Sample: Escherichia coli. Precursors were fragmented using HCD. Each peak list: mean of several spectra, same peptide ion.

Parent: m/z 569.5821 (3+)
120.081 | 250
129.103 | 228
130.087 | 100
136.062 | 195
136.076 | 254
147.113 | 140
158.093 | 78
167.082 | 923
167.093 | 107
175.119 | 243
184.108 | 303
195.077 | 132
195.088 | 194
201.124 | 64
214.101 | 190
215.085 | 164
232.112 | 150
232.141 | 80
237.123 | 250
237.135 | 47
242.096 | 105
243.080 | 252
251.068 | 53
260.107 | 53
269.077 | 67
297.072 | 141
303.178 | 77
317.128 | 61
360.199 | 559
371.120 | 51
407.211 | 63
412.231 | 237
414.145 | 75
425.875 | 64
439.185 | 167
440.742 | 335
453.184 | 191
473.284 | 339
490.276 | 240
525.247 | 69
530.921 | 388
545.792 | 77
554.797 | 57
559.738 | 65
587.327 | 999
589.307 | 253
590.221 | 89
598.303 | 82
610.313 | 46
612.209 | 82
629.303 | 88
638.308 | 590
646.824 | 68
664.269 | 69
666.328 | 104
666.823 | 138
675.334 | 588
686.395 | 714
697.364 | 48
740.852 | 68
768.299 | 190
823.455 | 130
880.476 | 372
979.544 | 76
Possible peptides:
1. QMGN[+0.9840]S[+79.9663]EVGHVNLGAGR 99%
PTMs: deamidation on N4 and phosphorylation on S5; Formula: C65H108N23O27PS; Calculated mass: 1705.7243 Da; From protein: 2,3-bisphosphoglycerate-independent phosphoglycerate mutase (gpmI, P37689); Species: Escherichia coli; Stretches of unproven order: Q1-M2, N4-S5
Fragment ions: 158.09: y1-NH3; 167.09: int. GH-CO; 175.12: y1; 195.09: int. GH; 232.11: a2; 232.14: y2; 237.14: int. HV; 242.10: b2-H2O; 243.08: b2-NH3; 260.11: b2; 303.18: y3; 317.13: b3; 360.20: y4; 412.23: y8^2+; 414.15: b4-H2O; 440.74: y9^2+; 473.28: y5; 490.28: y10^2+; 545.79: y11-H2O^2+; 554.80: y11^2+; 587.33: y6; 589.31: y12-H3PO4^2+; 646.82: y13-H3PO4^2+; 675.33: y14-H3PO4^2+; 686.40: y7; 740.85: y15-H3PO4^2+; 823.46: y8; 880.48: y9; 979.54: y10